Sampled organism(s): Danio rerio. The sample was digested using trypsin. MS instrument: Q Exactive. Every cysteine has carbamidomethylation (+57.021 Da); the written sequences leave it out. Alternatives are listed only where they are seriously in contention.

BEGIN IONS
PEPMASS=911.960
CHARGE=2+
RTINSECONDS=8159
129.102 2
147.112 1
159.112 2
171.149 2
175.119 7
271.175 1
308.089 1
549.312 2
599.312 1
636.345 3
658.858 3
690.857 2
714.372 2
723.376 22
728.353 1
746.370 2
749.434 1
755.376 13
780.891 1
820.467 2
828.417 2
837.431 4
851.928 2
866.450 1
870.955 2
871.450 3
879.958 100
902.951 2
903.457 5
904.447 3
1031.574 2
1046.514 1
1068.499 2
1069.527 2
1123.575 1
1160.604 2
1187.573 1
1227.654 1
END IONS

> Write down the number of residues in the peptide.
A total of 16 residues.

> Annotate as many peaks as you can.
879.958 (precursor-64^2) | 723.376 (y13-64^2) | 755.376 (y13^2) | 175.119 (y1) | 903.457 (precursor-18^2 13C) | 658.858 (y12-64^2) | 636.345 (y6) | 902.951 (precursor-18^2) | 820.467 (y8) | 746.370 (y13-18^2) | 690.857 (y12^2) | 1160.604 (y11-64) | 549.312 (y5) | 171.149 (a2) | 728.353 (b6) | 749.434 (y7) | 271.175 (y2-17) | 1123.575 (b10-64) | 1187.573 (b10) | 599.312 (b5)

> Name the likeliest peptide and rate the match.
VVDEREQM[Oxidation]AISGGFIR (confidence 99%)

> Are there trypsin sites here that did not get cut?
Yes; the enzyme missed 1, after R5.

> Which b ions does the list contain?
b5, b6 and b10.

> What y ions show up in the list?
y1, y5, y6, y7, y8, y12 and y13.

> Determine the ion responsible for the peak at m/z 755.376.
For m/z 755.376, the assignment is y13^2: the last 13 residues (EREQMAISGGFIR), charge 2+.